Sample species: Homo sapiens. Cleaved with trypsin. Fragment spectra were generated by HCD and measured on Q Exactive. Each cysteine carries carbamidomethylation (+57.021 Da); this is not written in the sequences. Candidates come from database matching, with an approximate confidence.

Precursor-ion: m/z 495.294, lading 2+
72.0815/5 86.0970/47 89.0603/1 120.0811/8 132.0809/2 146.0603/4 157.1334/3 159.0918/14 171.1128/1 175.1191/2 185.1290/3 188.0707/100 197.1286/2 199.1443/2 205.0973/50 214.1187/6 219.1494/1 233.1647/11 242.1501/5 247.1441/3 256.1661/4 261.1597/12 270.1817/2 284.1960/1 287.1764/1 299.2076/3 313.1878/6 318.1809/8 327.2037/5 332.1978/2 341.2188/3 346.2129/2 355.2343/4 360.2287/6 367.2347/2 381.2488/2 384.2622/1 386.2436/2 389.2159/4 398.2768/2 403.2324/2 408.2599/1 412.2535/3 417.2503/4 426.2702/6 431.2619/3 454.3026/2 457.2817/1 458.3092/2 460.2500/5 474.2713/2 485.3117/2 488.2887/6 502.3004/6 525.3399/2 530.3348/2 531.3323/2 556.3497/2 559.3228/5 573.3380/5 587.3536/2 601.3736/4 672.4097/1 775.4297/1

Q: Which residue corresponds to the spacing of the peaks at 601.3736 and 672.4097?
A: The peaks are 71.0361 apart, matching alanine (A) with residue mass 71.0371.

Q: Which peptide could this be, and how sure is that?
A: IFVVAAALW
Match confidence: 98%

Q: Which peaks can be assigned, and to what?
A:
imm. V	72.0815
imm. L/I	86.0970
imm. F	120.0811
int(AL-CO)	157.1334
imm. W	159.0918
int(VA)	171.1128
int(AL)	185.1290
int(VV)	199.1443
y1	205.0973
int(AAA)	214.1187
int(FV-CO)	219.1494
a2	233.1647
int(VAA)	242.1501
int(FV)	247.1441
int(AAL)	256.1661
b2	261.1597
int(VVA)	270.1817
int(VAAA)	313.1878
y2	318.1809
int(AAAL)	327.2037
int(VVAA)	341.2188
int(FVV)	346.2129
b3	360.2287
y3	389.2159
int(FVVA)	417.2503
y4	460.2500
b5	530.3348
b6	601.3736
b7	672.4097

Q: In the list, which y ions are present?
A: y1, y2, y3 and y4.

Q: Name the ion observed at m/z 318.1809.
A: The m/z 318.1809 peak is y2, meaning the last 2 residues (LW), charge 1+.